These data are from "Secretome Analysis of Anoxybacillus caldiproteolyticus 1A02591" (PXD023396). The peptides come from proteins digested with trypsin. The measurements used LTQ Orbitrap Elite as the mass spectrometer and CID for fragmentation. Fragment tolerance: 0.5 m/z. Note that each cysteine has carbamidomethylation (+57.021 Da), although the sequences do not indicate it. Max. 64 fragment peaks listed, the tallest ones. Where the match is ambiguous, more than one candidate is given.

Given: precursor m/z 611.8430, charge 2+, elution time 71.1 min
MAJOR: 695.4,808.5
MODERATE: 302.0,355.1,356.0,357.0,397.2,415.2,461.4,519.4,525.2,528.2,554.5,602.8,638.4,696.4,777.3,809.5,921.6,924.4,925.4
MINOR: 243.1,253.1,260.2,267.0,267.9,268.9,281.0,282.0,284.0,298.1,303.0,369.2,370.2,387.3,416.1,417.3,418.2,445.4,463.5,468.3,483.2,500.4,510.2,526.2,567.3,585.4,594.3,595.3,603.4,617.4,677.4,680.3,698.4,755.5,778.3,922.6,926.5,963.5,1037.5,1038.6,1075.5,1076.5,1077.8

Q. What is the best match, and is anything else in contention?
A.
1) DGEIIGLGAHLK, probability 0.99

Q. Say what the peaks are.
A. 243.1 [y2-NH3+], 260.2 [y2+], 284.0 [b3-H2O+], 302.0 [b3+], 397.2 [b4-H2O+ or y3+], 415.2 [b4+], 416.1 [b4+ isotope], 461.4 [y9++], 468.3 [y4+], 510.2 [b5-H2O+], 525.2 [y5+], 526.2 [y5+ isotope], 528.2 [b5+], 554.5 [y11++], 567.3 [b6-H2O+], 585.4 [b6+], 602.8 [precursor-H2O++], 638.4 [y6+], 677.4 [y7-H2O+], 680.3 [b7-H2O+], 695.4 [y7+], 696.4 [y7+ isotope], 698.4 [b7+], 755.5 [b8+], 808.5 [y8+], 809.5 [y8+ isotope], 921.6 [y9+], 922.6 [y9+ isotope], 963.5 [b10+], 1076.5 [b11+]

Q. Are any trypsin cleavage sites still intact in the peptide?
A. No site was missed.